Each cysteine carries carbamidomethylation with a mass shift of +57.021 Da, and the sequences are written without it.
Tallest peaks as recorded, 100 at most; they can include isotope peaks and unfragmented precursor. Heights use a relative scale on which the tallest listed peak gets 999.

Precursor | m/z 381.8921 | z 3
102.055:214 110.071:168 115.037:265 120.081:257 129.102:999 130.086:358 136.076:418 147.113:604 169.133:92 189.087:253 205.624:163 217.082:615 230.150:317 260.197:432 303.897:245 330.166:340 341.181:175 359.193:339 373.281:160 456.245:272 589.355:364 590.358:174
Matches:
- TKEPVSELLK 99%
Mods: none; Formula: C51H90N12O17; Theoretical neutral mass: 1142.6547 Da; Precursor mass error: -0.2 ppm; Taxon: Rattus norvegicus; Observed mass: 1142.654 Da; Residues whose order the peaks leave open: T1-K2, S6-E7
Peak identities: imm(E) at 102.055, y(1)-H2O at 129.102, y(1)-NH3 at 130.086, y(1) at 147.113, internal SE-CO at 189.087, internal SE at 217.082, b(2) at 230.150, y(2) at 260.197, internal SEL at 330.166, b(3)-H2O at 341.181, b(3) at 359.193, y(3) at 373.281, b(4) at 456.245, y(5) at 589.355, y(5) isotope at 590.358

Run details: organism=Rattus norvegicus. Conditions of this sample: method: nanoLC-MS/MS, data-dependent acquisition, label-free. The peptides come from proteins digested with trypsin.